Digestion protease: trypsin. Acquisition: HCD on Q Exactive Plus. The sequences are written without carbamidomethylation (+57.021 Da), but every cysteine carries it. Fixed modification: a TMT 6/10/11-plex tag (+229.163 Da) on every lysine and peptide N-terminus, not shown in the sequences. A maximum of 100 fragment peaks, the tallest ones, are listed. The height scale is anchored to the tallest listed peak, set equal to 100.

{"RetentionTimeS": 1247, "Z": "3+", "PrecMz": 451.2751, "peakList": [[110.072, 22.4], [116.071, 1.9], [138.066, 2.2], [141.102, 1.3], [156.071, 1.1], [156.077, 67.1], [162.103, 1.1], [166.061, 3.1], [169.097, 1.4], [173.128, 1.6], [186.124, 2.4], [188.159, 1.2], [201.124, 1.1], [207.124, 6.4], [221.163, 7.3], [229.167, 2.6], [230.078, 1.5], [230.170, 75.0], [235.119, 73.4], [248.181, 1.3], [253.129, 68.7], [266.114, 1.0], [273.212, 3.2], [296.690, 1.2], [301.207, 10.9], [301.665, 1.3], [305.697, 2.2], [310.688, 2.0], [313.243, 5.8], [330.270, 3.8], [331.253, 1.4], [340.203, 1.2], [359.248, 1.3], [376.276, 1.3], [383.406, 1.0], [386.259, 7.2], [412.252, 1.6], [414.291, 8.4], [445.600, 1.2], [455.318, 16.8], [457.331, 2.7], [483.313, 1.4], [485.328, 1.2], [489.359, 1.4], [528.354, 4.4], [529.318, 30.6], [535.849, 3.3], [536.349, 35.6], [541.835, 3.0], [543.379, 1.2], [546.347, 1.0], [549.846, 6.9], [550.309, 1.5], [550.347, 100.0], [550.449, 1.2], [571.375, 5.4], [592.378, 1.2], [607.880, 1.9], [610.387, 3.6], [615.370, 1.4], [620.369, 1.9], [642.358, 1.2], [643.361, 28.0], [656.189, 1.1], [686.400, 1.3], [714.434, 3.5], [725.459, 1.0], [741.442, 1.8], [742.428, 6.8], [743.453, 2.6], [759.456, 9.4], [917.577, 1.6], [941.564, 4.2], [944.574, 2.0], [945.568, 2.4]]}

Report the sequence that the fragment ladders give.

Precursor record: m/z 451.2751 | charge 3+ | neutral mass 1350.803 Da.

The y ions, taken from the C-terminus, build up from water plus a proton (19.018):
y1 156.077: +137.059 = H
y2 253.129: +97.052 = P
y3 610.387: +357.258 = K(+229.16)
Intact peptide (MH+) less the final y ion: 741.42 = an unassigned stretch

From a start of one proton (1.007), the b ions read from the N-terminal end:
b1 301.207: +300.200 = A with the terminal +229.16
b2 414.291: +113.084 = L/I
b3 529.318: +115.027 = D
b4 643.361: +114.043 = N
b5 742.428: +99.067 = V
Between the last b ion and the whole peptide (MH+ - H2O): 591.37 = an unassigned stretch

The peptide in the match is ALDNVKPH, at 1350.803 Da by calculation. The ladders do not distinguish L from I.

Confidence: 0.99
Fragment ions:
immonium H	110.072
y1-H2O	138.066
y1	156.077
int(DN)	230.078
intact tag	230.170
y2-H2O	235.119
y2	253.129
a1	273.212
b1	301.207
y3++	305.697
y5++	412.252
b2	414.291
parent-NH3+++	445.600
int(KP)	455.318
int(VK)	457.331
b3	529.318
b6-NH3++	541.835
b6++	550.347
int(NVK)	571.375
y3-H2O	592.378
y3	610.387
a4	615.370
b4	643.361
int(DNVK)	686.400
a5	714.434
b5	742.428